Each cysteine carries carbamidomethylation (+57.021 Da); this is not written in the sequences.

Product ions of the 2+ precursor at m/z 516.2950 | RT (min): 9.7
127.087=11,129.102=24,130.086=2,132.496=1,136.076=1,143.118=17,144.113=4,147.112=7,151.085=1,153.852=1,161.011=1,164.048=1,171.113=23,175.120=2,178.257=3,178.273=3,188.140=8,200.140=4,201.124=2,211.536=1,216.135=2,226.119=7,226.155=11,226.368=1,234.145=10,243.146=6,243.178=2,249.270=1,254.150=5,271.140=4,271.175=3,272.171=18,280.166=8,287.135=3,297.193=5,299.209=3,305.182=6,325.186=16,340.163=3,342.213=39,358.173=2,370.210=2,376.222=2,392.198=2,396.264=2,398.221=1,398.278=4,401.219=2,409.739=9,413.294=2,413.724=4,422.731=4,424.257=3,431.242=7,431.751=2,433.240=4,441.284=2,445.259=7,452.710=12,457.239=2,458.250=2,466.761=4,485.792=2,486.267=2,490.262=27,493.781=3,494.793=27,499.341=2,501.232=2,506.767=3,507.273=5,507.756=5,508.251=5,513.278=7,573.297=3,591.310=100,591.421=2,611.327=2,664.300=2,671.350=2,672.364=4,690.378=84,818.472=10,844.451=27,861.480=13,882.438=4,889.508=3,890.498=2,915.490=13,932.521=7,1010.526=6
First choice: VAK(+43.01)VTGGAASK 90%
Elemental formula: C43H78N14O15; Calculated mass: 1030.5771 Da; Error: -1.6 ppm; Share of listed intensity explained: 64%; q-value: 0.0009; Source protein: Large ribosomal subunit protein uL29 (Rpl35, Q6ZWV7); Residues: 33-43; Neutral mass: 1030.575 Da; Order not fixed by the main ion series: none
Peak identities:
147.112: y1
234.145: y2
305.182: y3
376.222: y4
433.240: y5
490.262: y6
591.310: y7
690.378: y8
861.480: y9
431.242: y9++
932.521: y10
466.761: y10++
171.113: b2
342.213: b3
441.284: b4
129.102: y1-H2O
130.086: y1-NH3
216.135: y2-H2O
573.297: y7-H2O
672.364: y8-H2O
844.451: y9-NH3
422.731: y9-NH3++
915.490: y10-NH3
458.250: y10-NH3++
325.186: b3-NH3
424.257: b4-NH3
143.118: a2
201.124: internal VT
243.146: internal AK(+43.01)
271.175: internal K(+43.01)V
287.135: internal TGGA

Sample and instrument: Taxonomy: Mus musculus. Conditions of this sample: material: kidney; time: adult; extract: 80S ribosome (monosome) proteins. For digestion, trypsin was used. The peptide ions were fragmented by HCD; the mass spectrometer was Orbitrap Fusion Lumos.